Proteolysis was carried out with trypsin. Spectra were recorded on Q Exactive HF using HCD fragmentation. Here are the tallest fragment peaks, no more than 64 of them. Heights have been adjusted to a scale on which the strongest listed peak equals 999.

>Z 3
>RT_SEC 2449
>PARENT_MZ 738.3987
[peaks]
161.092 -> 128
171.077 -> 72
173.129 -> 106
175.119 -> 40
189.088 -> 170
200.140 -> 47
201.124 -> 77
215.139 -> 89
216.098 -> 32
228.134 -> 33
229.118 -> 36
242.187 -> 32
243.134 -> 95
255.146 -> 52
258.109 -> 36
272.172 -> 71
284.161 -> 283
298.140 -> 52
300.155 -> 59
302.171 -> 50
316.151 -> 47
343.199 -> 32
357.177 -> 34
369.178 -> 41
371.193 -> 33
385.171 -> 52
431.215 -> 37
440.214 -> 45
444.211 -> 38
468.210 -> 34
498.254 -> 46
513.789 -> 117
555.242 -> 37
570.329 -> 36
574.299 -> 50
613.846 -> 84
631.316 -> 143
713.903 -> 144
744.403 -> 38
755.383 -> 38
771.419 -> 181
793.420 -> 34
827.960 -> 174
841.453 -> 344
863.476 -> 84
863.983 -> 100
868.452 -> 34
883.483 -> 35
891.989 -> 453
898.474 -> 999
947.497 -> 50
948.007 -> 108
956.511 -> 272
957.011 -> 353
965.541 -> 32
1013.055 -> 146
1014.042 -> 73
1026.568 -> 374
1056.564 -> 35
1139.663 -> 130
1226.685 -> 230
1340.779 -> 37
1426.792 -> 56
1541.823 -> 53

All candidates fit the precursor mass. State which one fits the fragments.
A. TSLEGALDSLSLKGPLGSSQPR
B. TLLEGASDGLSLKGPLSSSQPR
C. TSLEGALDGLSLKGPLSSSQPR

It's A: TSLEGALDSLSLKGPLGSSQPR. The b and y ion matches total 26 for A, 9 for B and 16 for C.

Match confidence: 99%
Peak annotations: a2 161.09, b2-18 171.08, int(SL-28) 173.13, y1 175.12, b2 189.09, int(SL) 201.12, int(LE-28) 215.14, int(SQ) 216.10, int(LD) 229.12, int(LK) 242.19, int(LE) 243.13, y2-17 255.15, int(EGA) 258.11, y2 272.17, b3-18 284.16, int(LDS-18) 298.14, int(LEG) 300.16, b3 302.17, int(LDS) 316.15, int(GALD) 357.18, int(LEGA) 371.19, b4 431.22, y10(2+) 513.79, y11(2+) 570.33, y5 574.30, y12(2+) 613.85, y6 631.32, y14(2+) 713.90, y7 744.40, y15(2+) 771.42, y16(2+) 827.96, y8 841.45, y17(2+) 863.48, y17(2+)+i 863.98, y18-17(2+) 883.48, y18(2+) 891.99, y9 898.47, y19-18(2+) 947.50, y19-18(2+)+i 948.01, y19(2+) 956.51, y19(2+)+i 957.01, y20(2+) 1013.06, y10 1026.57, y21(2+) 1056.56, y11 1139.66, y12 1226.69, y14 1426.79, y15 1541.82